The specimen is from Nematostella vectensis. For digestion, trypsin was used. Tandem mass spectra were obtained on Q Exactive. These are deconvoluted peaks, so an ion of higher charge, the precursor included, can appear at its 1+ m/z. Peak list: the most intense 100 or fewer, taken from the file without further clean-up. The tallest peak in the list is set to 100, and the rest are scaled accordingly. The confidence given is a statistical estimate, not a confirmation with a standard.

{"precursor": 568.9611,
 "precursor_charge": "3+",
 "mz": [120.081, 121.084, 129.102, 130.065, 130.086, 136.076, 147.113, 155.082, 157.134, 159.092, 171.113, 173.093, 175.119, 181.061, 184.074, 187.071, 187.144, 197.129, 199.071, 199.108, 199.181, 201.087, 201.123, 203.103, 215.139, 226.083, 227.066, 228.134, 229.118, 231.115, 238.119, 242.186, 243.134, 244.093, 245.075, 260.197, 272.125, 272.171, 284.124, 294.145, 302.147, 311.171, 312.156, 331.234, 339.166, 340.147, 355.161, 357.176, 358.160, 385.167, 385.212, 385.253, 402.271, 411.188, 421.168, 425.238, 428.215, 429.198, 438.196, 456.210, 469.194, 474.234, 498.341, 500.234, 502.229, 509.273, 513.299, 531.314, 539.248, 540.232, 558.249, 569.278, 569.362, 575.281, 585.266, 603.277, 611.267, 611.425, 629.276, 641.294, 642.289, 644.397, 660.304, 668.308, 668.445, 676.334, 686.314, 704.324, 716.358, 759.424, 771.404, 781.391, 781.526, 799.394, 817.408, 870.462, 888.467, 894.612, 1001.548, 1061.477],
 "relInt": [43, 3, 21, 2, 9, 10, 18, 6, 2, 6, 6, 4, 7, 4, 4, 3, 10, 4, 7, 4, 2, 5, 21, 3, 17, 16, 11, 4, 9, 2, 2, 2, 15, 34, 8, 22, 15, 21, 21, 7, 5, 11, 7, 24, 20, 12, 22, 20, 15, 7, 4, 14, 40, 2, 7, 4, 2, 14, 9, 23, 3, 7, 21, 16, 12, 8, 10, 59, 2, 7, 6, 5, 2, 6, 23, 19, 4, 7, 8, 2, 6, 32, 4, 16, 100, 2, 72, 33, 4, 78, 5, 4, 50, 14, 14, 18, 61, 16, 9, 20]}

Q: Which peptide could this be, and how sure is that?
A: TPGEAFTLEDIEAALK [secure]

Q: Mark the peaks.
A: immonium F = 120.081, immonium F isotope = 121.084, y1-H2O = 129.102, y1-NH3 = 130.086, y1 = 147.113, internal PG = 155.082, a2 = 171.113, internal EA-CO = 173.093, internal GE = 187.071, internal TL-CO = 187.144, internal TL-H2O = 197.129, b2 = 199.108, internal EA = 201.087, internal DI-CO = 201.123, internal TL = 215.139, internal ED-H2O = 227.066, a3 = 228.134, internal DI = 229.118, b3-H2O = 238.119, y2-H2O = 242.186, internal LE = 243.134, internal ED = 245.075, y2 = 260.197, internal EAA = 272.125, internal PGE = 284.124, y3 = 331.234, internal LED-H2O = 340.147, internal PGEA = 355.161, a4 = 357.176, internal LED = 358.160, b4 = 385.167, y4 = 402.271, a5 = 428.215, internal DIEA = 429.198, b5-H2O = 438.196, b5 = 456.210, internal PGEAF = 502.229, y5-H2O = 513.299, y5 = 531.314, a6 = 575.281, b6-H2O = 585.266, b6 = 603.277, y6 = 644.397, a7 = 676.334, b7-H2O = 686.314, b7 = 704.324, y7 = 759.424, b8-H2O = 799.394, b8 = 817.408, y8-H2O = 870.462, y8 = 888.467, y9 = 1001.548, b10 = 1061.477

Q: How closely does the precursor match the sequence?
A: From the calculated m/z, 568.9612, an error of -0.2 ppm follows.

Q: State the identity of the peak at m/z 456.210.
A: For m/z 456.210, the assignment is b5: the first 5 residues (TPGEA), charge 1+.

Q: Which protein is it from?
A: Alanine--glyoxylate aminotransferase (NEMVEDRAFT_v1g112567, A7SBV0), residues 128 to 143.

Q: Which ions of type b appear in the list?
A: b2, b4, b5, b6, b7, b8 and b10.